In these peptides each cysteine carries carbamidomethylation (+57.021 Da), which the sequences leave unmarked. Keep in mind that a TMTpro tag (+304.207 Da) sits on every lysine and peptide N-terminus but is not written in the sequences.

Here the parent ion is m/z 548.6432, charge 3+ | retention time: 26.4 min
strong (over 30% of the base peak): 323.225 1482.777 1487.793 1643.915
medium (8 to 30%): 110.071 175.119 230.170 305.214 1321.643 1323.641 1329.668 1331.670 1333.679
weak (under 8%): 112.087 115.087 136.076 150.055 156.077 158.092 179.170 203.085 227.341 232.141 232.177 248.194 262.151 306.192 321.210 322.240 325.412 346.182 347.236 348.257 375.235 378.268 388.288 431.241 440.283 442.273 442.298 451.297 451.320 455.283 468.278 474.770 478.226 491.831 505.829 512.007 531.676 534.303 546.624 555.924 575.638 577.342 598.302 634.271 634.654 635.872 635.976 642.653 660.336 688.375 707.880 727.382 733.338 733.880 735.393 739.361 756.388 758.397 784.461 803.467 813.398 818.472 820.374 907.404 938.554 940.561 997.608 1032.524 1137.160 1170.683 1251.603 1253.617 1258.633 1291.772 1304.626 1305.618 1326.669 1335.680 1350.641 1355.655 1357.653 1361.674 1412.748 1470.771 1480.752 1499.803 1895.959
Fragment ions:
  175.12 y1
  232.14 y2
  346.18 y3
  634.27 y5
  733.34 y6
  820.37 y7
  907.40 y8
  505.83 b4 2+
  1170.68 b5
  735.39 b8 2+
  158.09 y1-NH3
  1643.92 p
  112.09 R-NH3 immonium
  305.21 intact tag
Ranking:
#1 KSSVCQNGR | 0.90
Elemental formula: C55[13C]14H120N18[15N]4O21S
Calculated mass: 1642.9070 Da
Error: +0.5 ppm
Backbone bonds with an ion: 8 of 8
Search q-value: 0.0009
Protein match: Sortilin (Sort1, O54861)
Location: 645-653
Species: Rattus norvegicus
Residues the ladder does not order: none

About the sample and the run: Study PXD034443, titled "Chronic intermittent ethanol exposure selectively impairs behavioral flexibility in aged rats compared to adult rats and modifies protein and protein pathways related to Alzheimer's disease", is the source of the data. The origin of the sample is Rattus norvegicus. The sample: material: hippocampus; time: young adult (8 weeks old at start); tmt mix: ethanol gavage and water gavage rats; fraction: 12. Proteolysis: trypsin. The mass spectrometer was Q Exactive HF.